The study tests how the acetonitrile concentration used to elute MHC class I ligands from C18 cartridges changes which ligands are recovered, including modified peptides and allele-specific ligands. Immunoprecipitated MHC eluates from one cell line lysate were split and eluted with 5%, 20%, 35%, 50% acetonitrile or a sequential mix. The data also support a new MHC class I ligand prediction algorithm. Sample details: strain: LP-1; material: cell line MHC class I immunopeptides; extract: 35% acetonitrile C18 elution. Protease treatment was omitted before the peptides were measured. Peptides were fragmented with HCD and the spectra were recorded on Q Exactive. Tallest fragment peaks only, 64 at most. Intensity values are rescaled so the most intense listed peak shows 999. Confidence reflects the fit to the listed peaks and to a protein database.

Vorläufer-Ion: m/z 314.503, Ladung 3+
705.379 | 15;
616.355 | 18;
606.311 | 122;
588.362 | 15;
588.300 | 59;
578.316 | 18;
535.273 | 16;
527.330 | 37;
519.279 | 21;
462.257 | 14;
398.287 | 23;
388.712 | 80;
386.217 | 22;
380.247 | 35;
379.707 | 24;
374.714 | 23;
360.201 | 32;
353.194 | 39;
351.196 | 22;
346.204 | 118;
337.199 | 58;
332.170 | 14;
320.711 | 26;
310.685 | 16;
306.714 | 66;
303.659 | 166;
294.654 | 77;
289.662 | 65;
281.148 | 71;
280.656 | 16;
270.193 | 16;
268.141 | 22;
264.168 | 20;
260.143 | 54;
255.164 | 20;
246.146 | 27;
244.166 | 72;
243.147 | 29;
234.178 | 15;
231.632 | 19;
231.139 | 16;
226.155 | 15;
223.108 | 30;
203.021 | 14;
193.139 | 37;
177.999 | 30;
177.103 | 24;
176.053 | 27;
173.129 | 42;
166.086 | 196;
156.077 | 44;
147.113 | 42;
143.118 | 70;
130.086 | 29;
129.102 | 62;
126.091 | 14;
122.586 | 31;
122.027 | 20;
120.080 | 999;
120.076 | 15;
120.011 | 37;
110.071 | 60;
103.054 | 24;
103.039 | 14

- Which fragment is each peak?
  {"immonium H": 110.071, "immonium F": 120.080, "y1": 166.086, "y2": 223.108, "b4++": 231.632, "b5++": 260.143, "b6-H2O++": 294.654, "b6++": 303.659, "b7-H2O++": 351.196, "b7++": 360.201, "b8-H2O++": 379.707, "b8++": 388.712, "b4": 462.257, "b5": 519.279, "int PRHGS": 535.273, "a6": 578.316, "b6-H2O": 588.300, "b6": 606.311}

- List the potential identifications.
  APRHGSLGF
Assignment confidence: 0.99